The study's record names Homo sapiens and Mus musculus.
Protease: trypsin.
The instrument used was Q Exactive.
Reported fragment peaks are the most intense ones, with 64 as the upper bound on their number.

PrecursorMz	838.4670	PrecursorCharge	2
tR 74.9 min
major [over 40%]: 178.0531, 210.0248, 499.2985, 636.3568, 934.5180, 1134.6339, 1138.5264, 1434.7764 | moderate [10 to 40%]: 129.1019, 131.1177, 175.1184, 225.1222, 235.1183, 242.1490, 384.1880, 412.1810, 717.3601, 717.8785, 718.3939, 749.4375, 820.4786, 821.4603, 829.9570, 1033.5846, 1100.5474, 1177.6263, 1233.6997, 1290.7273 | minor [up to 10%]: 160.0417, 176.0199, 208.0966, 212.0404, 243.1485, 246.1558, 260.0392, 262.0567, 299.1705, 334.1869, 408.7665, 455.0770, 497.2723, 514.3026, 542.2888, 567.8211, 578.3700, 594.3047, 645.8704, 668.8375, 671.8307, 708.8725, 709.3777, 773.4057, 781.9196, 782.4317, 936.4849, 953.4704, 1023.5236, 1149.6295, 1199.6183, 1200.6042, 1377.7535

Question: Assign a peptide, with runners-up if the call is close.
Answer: LQGSGVTVNALHPGVAR (confident)

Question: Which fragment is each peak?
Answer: 175.1184 (y1); 246.1558 (y2); 499.2985 (y5); 636.3568 (y6); 749.4375 (y7); 820.4786 (y8); 934.5180 (y9); 1033.5846 (y10); 1134.6339 (y11); 567.8211 (y11²⁺); 1233.6997 (y12); 1290.7273 (y13); 645.8704 (y13²⁺); 1377.7535 (y14); 1434.7764 (y15); 781.9196 (y16²⁺); 242.1490 (b2); 299.1705 (b3); 542.2888 (b6); 1177.6263 (b12); 709.3777 (y15-NH3²⁺); 773.4057 (y16-NH3²⁺); 225.1222 (b2-NH3); 1149.6295 (a12); 829.9570 (precursor-NH3²⁺); 235.1183 (int. HP)

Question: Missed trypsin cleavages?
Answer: None.